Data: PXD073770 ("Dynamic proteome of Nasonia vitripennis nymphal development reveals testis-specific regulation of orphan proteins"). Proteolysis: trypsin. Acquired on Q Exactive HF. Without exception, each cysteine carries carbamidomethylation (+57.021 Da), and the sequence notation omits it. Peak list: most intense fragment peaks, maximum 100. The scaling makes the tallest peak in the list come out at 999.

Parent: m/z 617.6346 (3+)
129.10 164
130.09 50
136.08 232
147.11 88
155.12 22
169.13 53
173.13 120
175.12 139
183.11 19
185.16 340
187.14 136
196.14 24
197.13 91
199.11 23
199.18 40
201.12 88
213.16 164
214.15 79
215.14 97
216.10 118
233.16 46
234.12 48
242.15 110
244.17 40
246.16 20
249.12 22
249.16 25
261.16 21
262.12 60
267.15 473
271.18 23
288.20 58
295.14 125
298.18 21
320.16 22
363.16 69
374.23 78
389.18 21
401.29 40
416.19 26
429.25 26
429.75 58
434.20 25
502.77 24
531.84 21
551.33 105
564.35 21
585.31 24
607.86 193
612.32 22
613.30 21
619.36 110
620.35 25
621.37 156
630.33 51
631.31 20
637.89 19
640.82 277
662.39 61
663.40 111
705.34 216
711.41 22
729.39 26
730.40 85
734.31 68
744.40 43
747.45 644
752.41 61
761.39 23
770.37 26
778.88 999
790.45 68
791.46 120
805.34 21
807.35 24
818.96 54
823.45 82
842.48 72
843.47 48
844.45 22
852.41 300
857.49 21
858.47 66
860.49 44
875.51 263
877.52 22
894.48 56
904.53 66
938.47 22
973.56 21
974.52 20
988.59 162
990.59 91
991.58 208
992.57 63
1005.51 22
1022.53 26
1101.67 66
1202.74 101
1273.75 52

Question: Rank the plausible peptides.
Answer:
1. FFFEGREDAMGYIIR (prob. 0.99)

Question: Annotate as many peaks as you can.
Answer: 778.88 = y13++ | 267.15 = a2+ | 852.41 = y14++ | 640.82 = y11++ | 136.08 = Imm-Y | 705.34 = y12++ | 621.37 = y5+ | 175.12 = y1+ | 295.14 = b2+ | 823.45 = y7+ | 752.41 = y6+ | 288.20 = y2+ | 401.29 = y3+ | 770.37 = y13-NH3++ | 271.18 = y2-NH3+ | 612.32 = y10++ | 938.47 = y8+ | 564.35 = y4+

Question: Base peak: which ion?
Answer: The ion at m/z 778.88 is y13++, corresponding to the last 13 residues (FEGREDAMGYIIR), charge 2+.

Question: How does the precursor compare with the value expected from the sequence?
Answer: Error -0.1 ppm vs. calculated m/z 617.6347.

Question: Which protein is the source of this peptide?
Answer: Uncharacterized protein (A0A7M7Q3P4), residues 940 to 954.

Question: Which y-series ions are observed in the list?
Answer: y1, y2, y3, y4, y5, y6, y7, y8, y10, y11, y12, y13 and y14.